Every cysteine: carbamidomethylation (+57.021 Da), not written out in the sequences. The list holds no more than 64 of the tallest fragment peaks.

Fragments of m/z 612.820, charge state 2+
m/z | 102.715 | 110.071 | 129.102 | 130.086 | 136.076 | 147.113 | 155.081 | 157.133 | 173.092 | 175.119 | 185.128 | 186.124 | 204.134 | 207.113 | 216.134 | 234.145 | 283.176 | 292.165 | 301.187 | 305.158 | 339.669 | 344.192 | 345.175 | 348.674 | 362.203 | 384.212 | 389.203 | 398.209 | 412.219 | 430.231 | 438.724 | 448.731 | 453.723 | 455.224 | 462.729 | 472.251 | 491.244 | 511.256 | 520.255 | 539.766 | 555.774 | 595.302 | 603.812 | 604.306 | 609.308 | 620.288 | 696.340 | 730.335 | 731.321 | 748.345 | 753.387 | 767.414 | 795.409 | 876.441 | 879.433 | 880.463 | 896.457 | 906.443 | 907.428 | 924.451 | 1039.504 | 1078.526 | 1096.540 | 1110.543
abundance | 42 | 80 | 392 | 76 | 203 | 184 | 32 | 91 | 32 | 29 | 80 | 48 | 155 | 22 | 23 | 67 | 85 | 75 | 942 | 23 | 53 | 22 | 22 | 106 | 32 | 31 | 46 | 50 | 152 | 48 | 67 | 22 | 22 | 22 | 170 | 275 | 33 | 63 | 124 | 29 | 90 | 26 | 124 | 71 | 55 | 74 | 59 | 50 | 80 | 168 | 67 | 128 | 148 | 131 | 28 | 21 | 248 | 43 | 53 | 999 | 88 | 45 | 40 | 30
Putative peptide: RLSDHSVEPGK
Certainty: very high
Mods: none | Explained intensity: 73% | Bonds covered: 7 of 10 | From protein: Titin (TTN, Q8WZ42) | Neutral mass: 1223.625 Da
Peak labels: 147.113: y1, 204.134: y2, 301.187: y3, 430.231: y4, 753.387: y7, 472.251: b4, 609.308: b5, 305.158: b5++, 696.340: b6, 348.674: b6++, 795.409: b7, 398.209: b7++, 924.451: b8, 462.729: b8++, 511.256: b9++, 1078.526: b10, 539.766: b10++, 129.102: y1-H2O, 130.086: y1-NH3, 186.124: y2-H2O, 283.176: y3-H2O, 412.219: y4-H2O, 455.224: b4-NH3, 339.669: b6-H2O++, 389.203: b7-H2O++, 906.443: b8-H2O, 907.428: b8-NH3, 453.723: b8-H2O++, 767.414: a7, 896.457: a8, 603.812: precursor-H2O++, 604.306: precursor-NH3++, 155.081: PG internal, 110.071: imm(H)

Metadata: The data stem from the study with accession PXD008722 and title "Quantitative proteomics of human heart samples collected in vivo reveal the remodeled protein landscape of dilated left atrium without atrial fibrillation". Taxon: Homo sapiens. Recorded for this sample: material: right atrium biopsy; clinical group: mitral valve regurgitation; fraction: 1. Digestion was done with trypsin. Mass spectrometer: Q Exactive. Fragmentation method: HCD.